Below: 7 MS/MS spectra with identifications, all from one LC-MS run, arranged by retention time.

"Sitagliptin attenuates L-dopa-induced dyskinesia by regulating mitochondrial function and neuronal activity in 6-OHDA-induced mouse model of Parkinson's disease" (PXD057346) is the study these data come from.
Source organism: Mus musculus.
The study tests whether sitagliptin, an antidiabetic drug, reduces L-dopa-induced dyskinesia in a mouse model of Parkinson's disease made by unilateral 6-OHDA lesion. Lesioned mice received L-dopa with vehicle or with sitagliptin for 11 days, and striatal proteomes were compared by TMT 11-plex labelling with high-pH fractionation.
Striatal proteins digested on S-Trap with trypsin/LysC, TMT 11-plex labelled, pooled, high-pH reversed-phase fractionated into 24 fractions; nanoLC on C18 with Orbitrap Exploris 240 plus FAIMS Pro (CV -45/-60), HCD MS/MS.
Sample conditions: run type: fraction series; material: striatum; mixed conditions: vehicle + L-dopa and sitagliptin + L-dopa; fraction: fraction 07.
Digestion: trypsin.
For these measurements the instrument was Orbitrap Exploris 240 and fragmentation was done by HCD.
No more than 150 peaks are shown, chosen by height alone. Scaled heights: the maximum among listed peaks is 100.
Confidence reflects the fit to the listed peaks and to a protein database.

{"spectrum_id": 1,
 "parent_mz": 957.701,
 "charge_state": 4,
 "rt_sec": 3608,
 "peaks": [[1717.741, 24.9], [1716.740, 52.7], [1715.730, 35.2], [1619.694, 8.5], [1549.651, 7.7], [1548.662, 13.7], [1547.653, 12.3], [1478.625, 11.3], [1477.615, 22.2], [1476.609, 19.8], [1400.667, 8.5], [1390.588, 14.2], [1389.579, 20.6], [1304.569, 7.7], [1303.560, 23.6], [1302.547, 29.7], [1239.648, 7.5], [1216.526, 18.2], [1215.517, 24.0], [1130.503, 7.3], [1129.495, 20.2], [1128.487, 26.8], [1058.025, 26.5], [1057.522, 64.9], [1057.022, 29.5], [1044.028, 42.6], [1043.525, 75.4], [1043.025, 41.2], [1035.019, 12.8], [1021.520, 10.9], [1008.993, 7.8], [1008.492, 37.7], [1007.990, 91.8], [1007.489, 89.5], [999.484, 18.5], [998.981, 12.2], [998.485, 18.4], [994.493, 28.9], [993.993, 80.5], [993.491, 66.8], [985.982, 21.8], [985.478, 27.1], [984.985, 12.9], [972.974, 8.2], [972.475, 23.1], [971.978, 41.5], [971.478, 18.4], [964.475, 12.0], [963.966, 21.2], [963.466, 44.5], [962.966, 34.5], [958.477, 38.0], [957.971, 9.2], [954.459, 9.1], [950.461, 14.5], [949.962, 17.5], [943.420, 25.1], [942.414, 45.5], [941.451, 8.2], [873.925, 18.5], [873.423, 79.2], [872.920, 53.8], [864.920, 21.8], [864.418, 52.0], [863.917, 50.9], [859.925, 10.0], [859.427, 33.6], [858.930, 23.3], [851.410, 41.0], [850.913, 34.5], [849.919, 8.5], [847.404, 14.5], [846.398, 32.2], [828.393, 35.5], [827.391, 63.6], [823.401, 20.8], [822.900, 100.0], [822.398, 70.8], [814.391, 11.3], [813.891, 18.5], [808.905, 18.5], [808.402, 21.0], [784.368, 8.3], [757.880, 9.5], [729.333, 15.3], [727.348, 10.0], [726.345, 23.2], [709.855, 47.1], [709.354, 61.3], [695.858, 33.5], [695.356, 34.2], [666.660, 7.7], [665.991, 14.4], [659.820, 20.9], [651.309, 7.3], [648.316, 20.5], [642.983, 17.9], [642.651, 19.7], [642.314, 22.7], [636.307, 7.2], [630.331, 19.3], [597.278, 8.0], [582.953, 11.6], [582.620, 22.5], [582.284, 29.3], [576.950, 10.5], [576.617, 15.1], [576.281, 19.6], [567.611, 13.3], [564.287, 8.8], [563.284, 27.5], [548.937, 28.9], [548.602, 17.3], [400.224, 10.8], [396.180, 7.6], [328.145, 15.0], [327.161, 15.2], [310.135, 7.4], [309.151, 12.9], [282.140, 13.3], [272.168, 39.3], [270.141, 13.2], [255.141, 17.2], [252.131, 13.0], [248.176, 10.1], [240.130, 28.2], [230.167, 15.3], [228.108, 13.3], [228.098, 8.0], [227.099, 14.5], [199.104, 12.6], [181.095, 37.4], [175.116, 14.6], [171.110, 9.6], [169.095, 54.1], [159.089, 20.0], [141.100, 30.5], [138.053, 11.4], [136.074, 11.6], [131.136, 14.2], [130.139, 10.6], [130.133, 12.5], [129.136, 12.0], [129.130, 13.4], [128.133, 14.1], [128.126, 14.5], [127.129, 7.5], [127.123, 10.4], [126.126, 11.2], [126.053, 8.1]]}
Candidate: [+229.1629]-ERDTDRAASSVPETPTAVPAASSSSWDTYYQPR [0.99]
Bond coverage: 23 of 32
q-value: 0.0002
Assigned peaks: 126.126 is tag reporter | 127.123 is tag reporter | 127.129 is tag reporter | 128.126 is tag reporter | 128.133 is tag reporter | 129.130 is tag reporter | 129.136 is tag reporter | 130.133 is tag reporter | 130.139 is tag reporter | 131.136 is tag reporter | 136.074 is imm. Y | 159.089 is imm. W | 175.116 is y1 | 230.167 is cleaved tag | 240.130 is internal-PAA | 252.131 is internal-PTA-18 | 255.141 is y2-17 | 270.141 is internal-PTA | 272.168 is y2 | 310.135 is internal-PET-18 | 327.161 is internal-PAAS | 328.145 is internal-PET | 400.224 is y3 | 548.602 is b13(3+) | 548.937 is b13(3+) isotope | 563.284 is y4 | 564.287 is y4 isotope | 582.284 is b14(3+) | 582.620 is b14(3+) isotope | 582.953 is b14(3+) 2nd isotope | 597.278 is internal-PETPTA | 630.331 is b3 | 648.316 is b16(3+) | 651.309 is b10-17(2+) | 659.820 is b10(2+) | 709.354 is b11(2+) | 709.855 is b11(2+) isotope | 726.345 is y5 | 727.348 is y5 isotope | 757.880 is b12(2+) | 813.891 is b13-17(2+) | 814.391 is b13-17(2+) isotope | 822.398 is b13(2+) | 822.900 is b13(2+) isotope | 823.401 is b13(2+) 2nd isotope | 827.391 is y6 | 828.393 is y6 isotope | 846.398 is b5 | 847.404 is b5 isotope | 863.917 is b14-18(2+) | 864.418 is b14-18(2+) isotope | 864.920 is b14-18(2+) 2nd isotope | 872.920 is b14(2+) | 873.423 is b14(2+) isotope | 873.925 is b14(2+) 2nd isotope | 942.414 is y7 | 943.420 is y7 isotope | 962.966 is b16-18(2+) | 963.466 is b16-17(2+) | 963.966 is b16-17(2+) isotope | 964.475 is b16-17(2+) 2nd isotope | 971.978 is b16(2+) | 972.475 is b16(2+) isotope | 972.974 is b16(2+) 2nd isotope | 985.478 is b6-17 | 998.485 is b17-18(2+) | 998.981 is b17-18(2+) isotope | 999.484 is b17-18(2+) 2nd isotope | 1007.489 is b17(2+) | 1007.990 is b17(2+) isotope | 1008.492 is b17(2+) 2nd isotope | 1008.993 is b17(2+) 3rd isotope | 1057.022 is b18(2+) | 1057.522 is b18(2+) isotope | 1058.025 is b18(2+) 2nd isotope | 1128.487 is y8 | 1129.495 is y8 isotope | 1130.503 is y8 2nd isotope | 1215.517 is y9 | 1216.526 is y9 isotope | 1302.547 is y10 | 1303.560 is y10 isotope | 1304.569 is y10 2nd isotope | 1389.579 is y11 | 1390.588 is y11 isotope | 1400.667 is b11-17 | 1476.609 is y12 | 1477.615 is y12 isotope | 1478.625 is y12 2nd isotope | 1547.653 is y13 | 1548.662 is y13 isotope | 1715.730 is y15 | 1716.740 is y15 isotope | 1717.741 is y15 2nd isotope

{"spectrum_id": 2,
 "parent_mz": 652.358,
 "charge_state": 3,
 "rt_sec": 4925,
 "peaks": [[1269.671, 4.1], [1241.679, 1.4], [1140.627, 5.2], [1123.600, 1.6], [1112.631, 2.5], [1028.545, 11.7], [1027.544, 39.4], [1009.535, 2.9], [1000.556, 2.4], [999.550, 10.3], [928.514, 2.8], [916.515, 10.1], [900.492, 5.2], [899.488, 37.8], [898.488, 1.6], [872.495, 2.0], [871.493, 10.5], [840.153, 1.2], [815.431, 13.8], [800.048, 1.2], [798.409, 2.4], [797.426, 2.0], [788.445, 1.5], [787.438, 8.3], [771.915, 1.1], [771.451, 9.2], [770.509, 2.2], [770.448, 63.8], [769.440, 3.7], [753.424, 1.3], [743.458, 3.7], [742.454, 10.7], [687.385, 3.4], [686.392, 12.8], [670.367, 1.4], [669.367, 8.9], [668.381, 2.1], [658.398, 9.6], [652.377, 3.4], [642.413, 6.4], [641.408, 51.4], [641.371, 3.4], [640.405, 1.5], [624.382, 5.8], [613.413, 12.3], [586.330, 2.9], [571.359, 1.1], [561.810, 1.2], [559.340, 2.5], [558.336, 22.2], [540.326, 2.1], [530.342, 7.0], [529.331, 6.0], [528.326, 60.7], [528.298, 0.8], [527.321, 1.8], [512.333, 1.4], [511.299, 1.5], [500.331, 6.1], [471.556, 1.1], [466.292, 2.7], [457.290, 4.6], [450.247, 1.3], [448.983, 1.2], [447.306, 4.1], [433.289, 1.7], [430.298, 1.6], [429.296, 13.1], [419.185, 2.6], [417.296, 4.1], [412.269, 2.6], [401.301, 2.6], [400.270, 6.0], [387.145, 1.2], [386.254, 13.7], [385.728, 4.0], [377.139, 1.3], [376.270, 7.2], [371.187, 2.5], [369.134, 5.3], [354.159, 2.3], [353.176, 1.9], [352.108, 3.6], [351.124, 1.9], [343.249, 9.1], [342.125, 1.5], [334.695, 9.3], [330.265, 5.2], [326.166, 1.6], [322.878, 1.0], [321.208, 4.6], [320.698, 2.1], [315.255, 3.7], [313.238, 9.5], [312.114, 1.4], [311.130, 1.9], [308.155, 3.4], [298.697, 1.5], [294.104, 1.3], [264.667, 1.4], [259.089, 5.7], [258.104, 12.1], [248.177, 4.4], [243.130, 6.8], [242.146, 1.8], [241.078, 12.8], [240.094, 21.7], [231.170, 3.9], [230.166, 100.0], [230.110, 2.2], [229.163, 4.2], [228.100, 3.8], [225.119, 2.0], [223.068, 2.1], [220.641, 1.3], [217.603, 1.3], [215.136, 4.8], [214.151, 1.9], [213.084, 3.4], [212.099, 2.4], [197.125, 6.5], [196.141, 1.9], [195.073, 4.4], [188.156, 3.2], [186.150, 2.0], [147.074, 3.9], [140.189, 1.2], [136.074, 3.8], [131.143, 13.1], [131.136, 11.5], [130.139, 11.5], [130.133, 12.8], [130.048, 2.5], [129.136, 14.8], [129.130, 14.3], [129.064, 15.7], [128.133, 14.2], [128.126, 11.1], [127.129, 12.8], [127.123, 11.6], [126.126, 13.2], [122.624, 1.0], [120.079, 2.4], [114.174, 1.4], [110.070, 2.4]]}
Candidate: [+229.1629]-LQEGLEAGTPAPGEK[+229.1629] [0.85] or [+229.1629]-LQGELEAGTPAPGEK[+229.1629] [0.05]
Two adjacent residues could be the other way round.
Bond coverage: 5 of 14
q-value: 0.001
Assigned peaks for the first candidate: 126.126 is tag reporter | 127.123 is tag reporter | 127.129 is tag reporter | 128.126 is tag reporter | 128.133 is tag reporter | 129.130 is tag reporter | 129.136 is tag reporter | 130.133 is tag reporter | 130.139 is tag reporter | 131.136 is tag reporter | 131.143 is tag reporter | 212.099 is internal-AGT-18 | 230.110 is internal-AGT | 230.166 is cleaved tag | 231.170 is cleaved tag isotope | 240.094 is internal-EAG-18 | 258.104 is internal-EAG | 315.255 is a1 | 343.249 is b1 | 371.187 is internal-GLEA | 376.270 is y1 | 641.371 is y4-18 | 742.454 is a5 | 743.458 is a5 isotope | 753.424 is b5-17 | 770.448 is b5 | 771.451 is b5 isotope | 871.493 is a6 | 872.495 is a6 isotope | 899.488 is b6 | 900.492 is b6 isotope | 928.514 is y7 | 999.550 is a8 | 1000.556 is a8 isotope | 1009.535 is b8-18 | 1027.544 is b8 | 1028.545 is b8 isotope

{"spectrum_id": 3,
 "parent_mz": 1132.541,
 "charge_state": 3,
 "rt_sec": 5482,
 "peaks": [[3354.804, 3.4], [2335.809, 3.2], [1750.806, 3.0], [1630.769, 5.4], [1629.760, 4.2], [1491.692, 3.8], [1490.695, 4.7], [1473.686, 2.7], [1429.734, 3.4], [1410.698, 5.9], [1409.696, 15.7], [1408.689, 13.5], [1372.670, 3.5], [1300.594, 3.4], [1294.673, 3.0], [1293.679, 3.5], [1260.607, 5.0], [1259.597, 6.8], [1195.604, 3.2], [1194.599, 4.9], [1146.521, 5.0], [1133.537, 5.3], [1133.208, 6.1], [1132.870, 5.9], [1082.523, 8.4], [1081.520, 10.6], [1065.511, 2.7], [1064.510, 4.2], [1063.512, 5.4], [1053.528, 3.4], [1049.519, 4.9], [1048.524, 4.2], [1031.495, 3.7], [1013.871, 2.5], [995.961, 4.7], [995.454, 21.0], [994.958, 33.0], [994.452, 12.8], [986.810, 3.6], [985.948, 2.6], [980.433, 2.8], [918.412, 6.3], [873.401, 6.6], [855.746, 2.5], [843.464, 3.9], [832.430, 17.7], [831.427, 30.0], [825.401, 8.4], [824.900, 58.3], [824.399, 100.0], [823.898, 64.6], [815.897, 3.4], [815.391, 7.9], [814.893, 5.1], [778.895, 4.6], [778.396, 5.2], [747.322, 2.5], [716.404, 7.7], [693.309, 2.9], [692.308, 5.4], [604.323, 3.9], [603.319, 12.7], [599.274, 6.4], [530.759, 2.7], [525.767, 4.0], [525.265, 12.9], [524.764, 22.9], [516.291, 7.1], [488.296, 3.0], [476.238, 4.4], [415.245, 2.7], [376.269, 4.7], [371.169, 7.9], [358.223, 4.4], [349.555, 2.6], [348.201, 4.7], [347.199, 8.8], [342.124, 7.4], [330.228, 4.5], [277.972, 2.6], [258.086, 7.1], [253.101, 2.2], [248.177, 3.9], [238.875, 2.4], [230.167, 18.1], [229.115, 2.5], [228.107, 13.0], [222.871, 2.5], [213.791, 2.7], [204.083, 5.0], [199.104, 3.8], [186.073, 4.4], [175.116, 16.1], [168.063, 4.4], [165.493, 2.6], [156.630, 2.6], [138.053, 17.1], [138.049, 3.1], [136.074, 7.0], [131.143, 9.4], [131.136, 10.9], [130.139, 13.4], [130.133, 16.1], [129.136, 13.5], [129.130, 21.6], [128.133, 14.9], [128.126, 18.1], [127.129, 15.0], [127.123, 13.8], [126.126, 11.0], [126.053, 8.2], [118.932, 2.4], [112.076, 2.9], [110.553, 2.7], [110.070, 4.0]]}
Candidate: [+229.1629]-GAGTSLDYSLVDPEDPC[+57.0215]ILDISRSEEATR [0.99]
Bond coverage: 16 of 28
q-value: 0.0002
Assigned peaks: 126.126 is tag reporter | 127.123 is tag reporter | 127.129 is tag reporter | 128.126 is tag reporter | 128.133 is tag reporter | 129.130 is tag reporter | 129.136 is tag reporter | 130.133 is tag reporter | 130.139 is tag reporter | 131.136 is tag reporter | 131.143 is tag reporter | 136.074 is imm. Y | 175.116 is y1 | 229.115 is internal-LD | 230.167 is cleaved tag | 258.086 is internal-PC[+57.0215] | 330.228 is a2 | 342.124 is internal-DPE | 347.199 is y3 | 348.201 is y3 isotope | 358.223 is b2 | 371.169 is internal-PC[+57.0215]I | 415.245 is b3 | 476.238 is y4 | 488.296 is a4 | 516.291 is b4 | 524.764 is y9(2+) | 525.265 is y9(2+) isotope | 525.767 is y9(2+) 2nd isotope | 599.274 is internal-PC[+57.0215]ILD | 603.319 is b5 | 604.323 is b5 isotope | 692.308 is y6 | 693.309 is y6 isotope | 716.404 is b6 | 814.893 is y14-18(2+) | 815.391 is y14-17(2+) | 815.897 is y14-17(2+) isotope | 823.898 is y14(2+) | 824.399 is y14(2+) isotope | 824.900 is y14(2+) 2nd isotope | 825.401 is y14(2+) 3rd isotope | 831.427 is b7 | 832.430 is b7 isotope | 918.412 is y8-17 | 985.948 is y17-17(2+) | 994.452 is y17(2+) | 1031.495 is y9-17 | 1048.524 is y9 | 1049.519 is y9 isotope | 1053.528 is a9 | 1063.512 is b9-18 | 1064.510 is b9-18 isotope | 1065.511 is b9-18 2nd isotope | 1081.520 is b9 | 1082.523 is b9 isotope | 1146.521 is y10-17 | 1194.599 is b10 | 1195.604 is b10 isotope | 1259.597 is y11-17 | 1260.607 is y11-17 isotope | 1293.679 is b11 | 1294.673 is b11 isotope | 1372.670 is y12-17 | 1408.689 is b12 | 1409.696 is b12 isotope | 1410.698 is b12 2nd isotope | 1629.760 is y14-17 | 1630.769 is y14-17 isotope

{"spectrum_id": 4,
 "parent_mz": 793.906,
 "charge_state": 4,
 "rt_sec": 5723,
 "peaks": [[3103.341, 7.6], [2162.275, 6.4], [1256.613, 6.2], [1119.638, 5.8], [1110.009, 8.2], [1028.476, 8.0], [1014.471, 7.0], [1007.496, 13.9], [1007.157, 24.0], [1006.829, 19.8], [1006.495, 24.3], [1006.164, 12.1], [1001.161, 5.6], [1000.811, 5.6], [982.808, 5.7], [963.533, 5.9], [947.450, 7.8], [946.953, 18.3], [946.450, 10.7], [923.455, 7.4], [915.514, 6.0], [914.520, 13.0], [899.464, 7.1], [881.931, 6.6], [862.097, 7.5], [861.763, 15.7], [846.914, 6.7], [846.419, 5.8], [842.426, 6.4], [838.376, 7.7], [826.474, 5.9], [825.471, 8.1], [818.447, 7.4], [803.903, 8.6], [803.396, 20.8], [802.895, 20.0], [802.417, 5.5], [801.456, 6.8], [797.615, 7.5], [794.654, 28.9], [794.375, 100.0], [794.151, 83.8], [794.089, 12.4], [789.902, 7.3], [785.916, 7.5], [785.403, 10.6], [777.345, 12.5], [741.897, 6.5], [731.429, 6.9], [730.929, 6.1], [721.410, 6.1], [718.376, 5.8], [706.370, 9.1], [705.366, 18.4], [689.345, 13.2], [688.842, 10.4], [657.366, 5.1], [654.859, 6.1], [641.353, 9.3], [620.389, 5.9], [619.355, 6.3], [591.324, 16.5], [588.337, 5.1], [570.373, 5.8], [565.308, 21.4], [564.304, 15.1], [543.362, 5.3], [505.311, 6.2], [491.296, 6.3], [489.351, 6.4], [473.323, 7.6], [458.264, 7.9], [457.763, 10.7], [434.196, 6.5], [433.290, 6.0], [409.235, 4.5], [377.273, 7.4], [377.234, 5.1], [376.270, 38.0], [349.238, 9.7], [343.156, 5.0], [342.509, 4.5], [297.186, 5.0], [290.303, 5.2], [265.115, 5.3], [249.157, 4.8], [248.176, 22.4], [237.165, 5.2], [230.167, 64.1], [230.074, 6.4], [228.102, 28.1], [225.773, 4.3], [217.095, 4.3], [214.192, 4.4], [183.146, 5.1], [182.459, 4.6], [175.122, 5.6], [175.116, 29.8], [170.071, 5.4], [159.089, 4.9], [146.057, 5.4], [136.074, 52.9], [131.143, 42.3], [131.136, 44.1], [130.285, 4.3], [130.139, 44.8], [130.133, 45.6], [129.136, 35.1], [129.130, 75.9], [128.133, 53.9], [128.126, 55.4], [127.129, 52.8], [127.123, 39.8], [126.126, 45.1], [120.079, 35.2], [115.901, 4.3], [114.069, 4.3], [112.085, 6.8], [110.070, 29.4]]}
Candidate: [+229.1629]-FVDNIASREDLDSAEYYLYK[+229.1629]FR [0.99]
Bond coverage: 11 of 21
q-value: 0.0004
Assigned peaks: 112.085 is imm. R-17 | 120.079 is imm. F | 126.126 is tag reporter | 127.123 is tag reporter | 127.129 is tag reporter | 128.126 is tag reporter | 128.133 is tag reporter | 129.130 is tag reporter | 129.136 is tag reporter | 130.133 is tag reporter | 130.139 is tag reporter | 131.136 is tag reporter | 131.143 is tag reporter | 136.074 is imm. Y | 175.116 is y1 | 230.167 is cleaved tag | 343.156 is internal-DNI | 349.238 is a1 | 377.234 is b1 | 591.324 is b3 | 641.353 is y7(2+) | 688.842 is b10(2+) | 689.345 is b10(2+) isotope | 705.366 is b4 | 706.370 is b4 isotope | 802.895 is b12(2+) | 803.396 is b12(2+) isotope | 803.903 is b12(2+) 2nd isotope | 818.447 is b5 | 825.471 is y4-17 | 826.474 is y4-17 isotope | 842.426 is y11(2+) | 846.419 is b13(2+) | 846.914 is b13(2+) isotope | 881.931 is b14(2+) | 946.450 is b15(2+) | 946.953 is b15(2+) isotope | 947.450 is b15(2+) 2nd isotope

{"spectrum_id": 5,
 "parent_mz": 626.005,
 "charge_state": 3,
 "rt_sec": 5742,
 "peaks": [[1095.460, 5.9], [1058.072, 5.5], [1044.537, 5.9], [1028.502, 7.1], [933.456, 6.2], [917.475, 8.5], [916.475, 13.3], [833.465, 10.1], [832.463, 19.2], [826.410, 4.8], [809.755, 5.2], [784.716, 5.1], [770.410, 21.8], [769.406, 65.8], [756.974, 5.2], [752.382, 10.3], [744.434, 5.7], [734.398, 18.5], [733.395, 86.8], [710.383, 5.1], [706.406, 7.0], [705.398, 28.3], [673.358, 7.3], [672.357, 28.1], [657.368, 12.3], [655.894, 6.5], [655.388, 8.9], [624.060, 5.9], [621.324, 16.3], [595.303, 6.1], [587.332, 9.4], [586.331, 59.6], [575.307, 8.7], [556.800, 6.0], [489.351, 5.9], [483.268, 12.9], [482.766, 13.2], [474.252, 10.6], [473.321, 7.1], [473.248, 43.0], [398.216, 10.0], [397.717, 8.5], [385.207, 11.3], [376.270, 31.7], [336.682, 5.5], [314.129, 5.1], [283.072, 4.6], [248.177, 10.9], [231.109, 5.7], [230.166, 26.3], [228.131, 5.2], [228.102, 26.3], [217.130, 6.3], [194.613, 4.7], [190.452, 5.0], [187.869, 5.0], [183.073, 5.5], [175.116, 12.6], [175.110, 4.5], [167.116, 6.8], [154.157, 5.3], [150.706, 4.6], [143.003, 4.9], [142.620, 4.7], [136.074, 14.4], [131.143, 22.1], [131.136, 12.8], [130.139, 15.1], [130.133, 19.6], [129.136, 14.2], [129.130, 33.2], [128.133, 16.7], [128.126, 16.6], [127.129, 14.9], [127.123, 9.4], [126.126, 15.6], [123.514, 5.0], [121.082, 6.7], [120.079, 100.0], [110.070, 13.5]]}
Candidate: [+229.1629]-AGDLFVQFPPSELAR [0.99]
Bond coverage: 9 of 14
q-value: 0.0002
Assigned peaks: 120.079 is imm. F | 121.082 is imm. F isotope | 126.126 is tag reporter | 127.123 is tag reporter | 127.129 is tag reporter | 128.126 is tag reporter | 128.133 is tag reporter | 129.130 is tag reporter | 129.136 is tag reporter | 130.133 is tag reporter | 130.139 is tag reporter | 131.136 is tag reporter | 131.143 is tag reporter | 175.116 is y1 | 228.131 is internal-VQ | 230.166 is cleaved tag | 314.129 is internal-PSE | 336.682 is y6(2+) | 385.207 is y7(2+) | 473.248 is b3 | 474.252 is b3 isotope | 575.307 is y5 | 586.331 is b4 | 587.332 is b4 isotope | 595.303 is internal-PPSELA | 672.357 is y6 | 673.358 is y6 isotope | 705.398 is a5 | 706.406 is a5 isotope | 733.395 is b5 | 734.398 is b5 isotope | 752.382 is y7-17 | 769.406 is y7 | 770.410 is y7 isotope | 832.463 is b6 | 833.465 is b6 isotope | 916.475 is y8 | 917.475 is y8 isotope | 1044.537 is y9

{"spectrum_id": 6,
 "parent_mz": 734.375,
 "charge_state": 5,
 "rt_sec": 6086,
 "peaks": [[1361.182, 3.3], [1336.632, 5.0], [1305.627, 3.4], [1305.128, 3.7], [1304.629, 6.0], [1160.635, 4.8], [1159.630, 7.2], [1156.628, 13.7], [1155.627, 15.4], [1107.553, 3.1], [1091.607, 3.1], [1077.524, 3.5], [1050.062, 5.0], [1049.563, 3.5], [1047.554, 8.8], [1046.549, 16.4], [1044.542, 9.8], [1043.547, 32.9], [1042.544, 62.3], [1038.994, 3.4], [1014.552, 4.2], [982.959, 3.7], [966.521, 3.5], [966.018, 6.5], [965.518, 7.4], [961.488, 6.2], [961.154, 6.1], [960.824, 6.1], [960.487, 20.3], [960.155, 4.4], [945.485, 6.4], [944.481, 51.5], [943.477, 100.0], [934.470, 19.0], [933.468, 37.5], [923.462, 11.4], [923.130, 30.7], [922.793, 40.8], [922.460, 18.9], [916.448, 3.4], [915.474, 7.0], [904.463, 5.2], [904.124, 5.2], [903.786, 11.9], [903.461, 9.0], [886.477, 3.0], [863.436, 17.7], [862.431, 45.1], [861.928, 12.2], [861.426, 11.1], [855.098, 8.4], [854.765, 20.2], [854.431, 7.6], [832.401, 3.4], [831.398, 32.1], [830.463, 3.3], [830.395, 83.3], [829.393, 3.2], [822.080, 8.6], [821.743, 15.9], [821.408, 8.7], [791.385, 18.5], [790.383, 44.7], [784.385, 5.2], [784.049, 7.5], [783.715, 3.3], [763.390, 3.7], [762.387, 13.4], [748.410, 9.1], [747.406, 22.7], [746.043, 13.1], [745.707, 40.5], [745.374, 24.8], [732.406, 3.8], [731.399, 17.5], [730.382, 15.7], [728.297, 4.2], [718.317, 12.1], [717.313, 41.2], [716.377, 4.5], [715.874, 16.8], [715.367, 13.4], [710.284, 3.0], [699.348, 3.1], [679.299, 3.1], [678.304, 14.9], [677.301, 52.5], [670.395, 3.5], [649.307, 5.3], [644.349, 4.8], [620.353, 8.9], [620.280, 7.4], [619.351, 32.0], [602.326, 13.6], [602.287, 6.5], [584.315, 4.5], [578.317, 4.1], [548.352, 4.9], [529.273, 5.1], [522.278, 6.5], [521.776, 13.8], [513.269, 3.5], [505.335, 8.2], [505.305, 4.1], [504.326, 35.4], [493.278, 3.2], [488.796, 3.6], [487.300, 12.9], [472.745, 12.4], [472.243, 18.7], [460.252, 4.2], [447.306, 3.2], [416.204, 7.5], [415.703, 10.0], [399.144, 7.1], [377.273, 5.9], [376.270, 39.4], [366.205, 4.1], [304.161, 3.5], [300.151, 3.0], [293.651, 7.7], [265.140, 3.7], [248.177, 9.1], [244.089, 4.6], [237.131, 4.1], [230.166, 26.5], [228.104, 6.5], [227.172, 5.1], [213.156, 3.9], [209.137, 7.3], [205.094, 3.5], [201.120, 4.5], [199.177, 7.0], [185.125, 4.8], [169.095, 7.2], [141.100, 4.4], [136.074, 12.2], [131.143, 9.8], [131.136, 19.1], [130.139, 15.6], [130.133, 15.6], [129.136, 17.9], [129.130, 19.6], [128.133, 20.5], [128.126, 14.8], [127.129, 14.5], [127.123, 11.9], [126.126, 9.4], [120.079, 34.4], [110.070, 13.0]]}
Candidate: [+229.1629]-TEC[+57.0215]GLLGFVLDLRQDYEPVRSQMPEEK[+229.1629] [0.99]
Bond coverage: 16 of 26
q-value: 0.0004
Assigned peaks: 120.079 is imm. F | 126.126 is tag reporter | 127.123 is tag reporter | 127.129 is tag reporter | 128.126 is tag reporter | 128.133 is tag reporter | 129.130 is tag reporter | 129.136 is tag reporter | 130.133 is tag reporter | 130.139 is tag reporter | 131.136 is tag reporter | 131.143 is tag reporter | 136.074 is imm. Y | 230.166 is cleaved tag | 304.161 is internal-GFV | 366.205 is y4(2+) | 376.270 is y1 | 377.273 is y1 isotope | 460.252 is b2 | 487.300 is y2-18 | 505.305 is y2 | 513.269 is internal-DLRQ | 620.280 is b3 | 649.307 is a4 | 677.301 is b4 | 678.304 is b4 isotope | 699.348 is internal-PVRSQM | 731.399 is y4 | 732.406 is y4 isotope | 745.374 is y16(3+) | 745.707 is y16(3+) isotope | 746.043 is y16(3+) 2nd isotope | 762.387 is a5 | 763.390 is a5 isotope | 783.715 is y17(3+) | 784.049 is y17(3+) isotope | 784.385 is y17(3+) 2nd isotope | 790.383 is b5 | 791.385 is b5 isotope | 821.408 is y18(3+) | 821.743 is y18(3+) isotope | 822.080 is y18(3+) 2nd isotope | 854.431 is y19(3+) | 854.765 is y19(3+) isotope | 855.098 is y19(3+) 2nd isotope | 861.426 is y12(2+) | 861.928 is y12(2+) isotope | 903.461 is y20(3+) | 922.460 is y21(3+) | 922.793 is y21(3+) isotope | 923.130 is y21(3+) 2nd isotope | 923.462 is y21(3+) 3rd isotope | 960.155 is y22(3+) | 960.487 is b7 | 961.488 is b7 isotope | 982.959 is y14(2+) | 1077.524 is y7 | 1107.553 is b8

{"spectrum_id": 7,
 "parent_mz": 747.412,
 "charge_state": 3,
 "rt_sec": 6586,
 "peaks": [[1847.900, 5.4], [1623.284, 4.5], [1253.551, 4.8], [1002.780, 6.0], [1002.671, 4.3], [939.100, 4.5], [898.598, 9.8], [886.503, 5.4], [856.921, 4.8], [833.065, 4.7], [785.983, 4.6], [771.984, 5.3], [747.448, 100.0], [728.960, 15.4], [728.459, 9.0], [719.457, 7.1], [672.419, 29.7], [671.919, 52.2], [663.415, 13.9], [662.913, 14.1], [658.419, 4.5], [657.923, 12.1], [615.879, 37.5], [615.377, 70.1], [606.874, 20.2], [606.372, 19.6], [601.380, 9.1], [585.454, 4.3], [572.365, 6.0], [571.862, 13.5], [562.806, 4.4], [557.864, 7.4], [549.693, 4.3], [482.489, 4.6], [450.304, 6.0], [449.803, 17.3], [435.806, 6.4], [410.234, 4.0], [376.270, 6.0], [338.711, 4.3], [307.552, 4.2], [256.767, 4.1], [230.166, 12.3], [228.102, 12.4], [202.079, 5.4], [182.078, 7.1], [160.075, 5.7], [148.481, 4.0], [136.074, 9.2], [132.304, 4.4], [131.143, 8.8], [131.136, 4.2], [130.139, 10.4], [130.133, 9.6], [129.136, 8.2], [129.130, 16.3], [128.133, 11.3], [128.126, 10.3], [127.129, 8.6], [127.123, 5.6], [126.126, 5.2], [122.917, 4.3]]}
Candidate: [+229.1629]-K[+229.1629]LPTPFSLLNSDSSLY [0.90]
Bond coverage: 7 of 15
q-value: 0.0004
Assigned peaks: 126.126 is tag reporter | 127.123 is tag reporter | 127.129 is tag reporter | 128.126 is tag reporter | 128.133 is tag reporter | 129.130 is tag reporter | 129.136 is tag reporter | 130.133 is tag reporter | 130.139 is tag reporter | 131.136 is tag reporter | 131.143 is tag reporter | 136.074 is imm. Y | 182.078 is y1 | 202.079 is internal-NS | 230.166 is cleaved tag | 449.803 is b4(2+) | 450.304 is b4(2+) isotope | 571.862 is b6(2+) | 572.365 is b6(2+) isotope | 606.372 is b7-18(2+) | 606.874 is b7-18(2+) isotope | 615.377 is b7(2+) | 615.879 is b7(2+) isotope | 662.913 is b8-18(2+) | 663.415 is b8-18(2+) isotope | 671.919 is b8(2+) | 672.419 is b8(2+) isotope | 719.457 is b9-18(2+) | 728.459 is b9(2+) | 728.960 is b9(2+) isotope | 886.503 is b12(2+) | 898.598 is b4